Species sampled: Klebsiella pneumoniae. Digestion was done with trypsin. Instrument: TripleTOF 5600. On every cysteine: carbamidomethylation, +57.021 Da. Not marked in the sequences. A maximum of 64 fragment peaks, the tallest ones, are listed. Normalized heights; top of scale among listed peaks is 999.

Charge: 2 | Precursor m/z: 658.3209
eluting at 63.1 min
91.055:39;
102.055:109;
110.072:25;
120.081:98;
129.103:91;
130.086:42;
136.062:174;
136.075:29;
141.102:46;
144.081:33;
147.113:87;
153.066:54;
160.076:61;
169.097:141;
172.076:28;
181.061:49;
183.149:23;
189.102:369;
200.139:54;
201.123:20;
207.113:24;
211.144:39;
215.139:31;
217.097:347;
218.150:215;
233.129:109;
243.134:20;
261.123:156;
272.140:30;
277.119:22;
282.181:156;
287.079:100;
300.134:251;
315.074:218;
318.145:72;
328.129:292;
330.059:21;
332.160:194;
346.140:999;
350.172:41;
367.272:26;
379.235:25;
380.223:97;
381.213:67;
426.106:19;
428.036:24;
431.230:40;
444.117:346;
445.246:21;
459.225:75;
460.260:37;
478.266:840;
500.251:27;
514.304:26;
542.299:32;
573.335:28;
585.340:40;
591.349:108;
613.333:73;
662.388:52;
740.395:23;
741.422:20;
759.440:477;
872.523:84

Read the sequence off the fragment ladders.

The precursor ion (m/z 658.3209, charge 2+) has a neutral mass of 1314.627 Da.

y series (read from the C-terminus; start 19.018, water plus a proton):
y1 147.113: +128.095 = K
y2 218.150: +71.037 = A
y3 381.213: +163.063 = Y
y4 478.266: +97.053 = P
y5 591.349: +113.083 = L/I
y6 662.388: +71.039 = A
y7 759.440: +97.052 = P
y8 872.523: +113.083 = L/I
What is left from the last y ion to MH+: 443.11 = a gap, left open

From the N-terminus, the b series, with one proton (1.007) as its origin:
b? 315.074: +314.067 = a gap, left open
b? 444.117: +129.043 = E

Reading, N- to C-terminus: <gap 314.067>ELPALPYAK (unresolved stretches are given as masses). Any L could be I.

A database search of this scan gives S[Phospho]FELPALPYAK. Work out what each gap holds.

Gap 314.067 -> S[Phospho]F (314.067)
Peptide mass: 1314.626 Da (calculated).

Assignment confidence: near certain
Annotated peaks: b3-H3PO4 = 346.140; y4 = 478.266; y7 = 759.440; b2-H3PO4 = 217.097; b3 = 444.117; b2 = 315.074; y2 = 218.150; int(PYA) = 332.160; int(PY) = 261.123; int(LPA) = 282.181; int(PA) = 169.097; imm(E) = 102.055; int(PY-CO) = 233.129; y5 = 591.349; a2 = 287.079; imm(F) = 120.081; y7++ = 380.223; y1-H2O = 129.103; y1 = 147.113; y8 = 872.523; b4-H3PO4 = 459.225; int(PALPYA) = 613.333; y3 = 381.213; y2-H2O = 200.139; y6 = 662.388; int(PA-CO) = 141.102; y1-NH3 = 130.086; int(LP) = 211.144; int(PALPY) = 542.299; int(EL-CO) = 215.139; imm(Y) = 136.075; int(PALP) = 379.235; int(LP-CO) = 183.149; b7-H3PO4 = 740.395; int(FE) = 277.119; int(ALPY) = 445.246; y2-NH3 = 201.123; int(EL) = 243.134; b3-H2O = 426.106